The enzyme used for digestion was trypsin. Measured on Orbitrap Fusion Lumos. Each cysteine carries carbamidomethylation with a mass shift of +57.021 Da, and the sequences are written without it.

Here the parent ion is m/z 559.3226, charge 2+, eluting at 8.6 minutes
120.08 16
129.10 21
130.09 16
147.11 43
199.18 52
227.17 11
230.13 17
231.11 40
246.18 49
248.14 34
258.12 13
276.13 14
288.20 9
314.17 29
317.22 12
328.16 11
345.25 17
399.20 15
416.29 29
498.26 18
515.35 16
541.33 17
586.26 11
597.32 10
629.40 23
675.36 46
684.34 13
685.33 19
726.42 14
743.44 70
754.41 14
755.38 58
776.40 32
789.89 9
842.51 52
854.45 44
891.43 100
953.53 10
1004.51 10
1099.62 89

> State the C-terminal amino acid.
Lysine, symbol K.

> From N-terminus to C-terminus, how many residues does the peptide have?
Residues: 10.

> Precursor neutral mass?
1116.631 Da. Working: subtract the proton mass 1.00728 from the m/z, then multiply by 2.

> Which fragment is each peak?
  743.44 y7
  755.38 b7-18
  842.51 y8
  246.18 y2
  854.45 b8-18
  147.11 y1
  248.14 a2
  416.29 y4
  629.40 y6
  129.10 y1-18
  685.33 b6-17
  345.25 y3
  130.09 y1-17
  120.08 immonium F
  515.35 y5
  399.20 NNVA internal
  276.13 b2
  726.42 y7-17
  258.12 b2-18
  684.34 b6-18
  586.26 b5-17
  328.16 VNN internal

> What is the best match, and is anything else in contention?
QFVNNVAVVK
Reliability: confident

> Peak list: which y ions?
y1, y2, y3, y4, y5, y6, y7 and y8.

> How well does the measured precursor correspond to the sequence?
The mass error is +1.3 ppm, as the calculated m/z is 559.3218.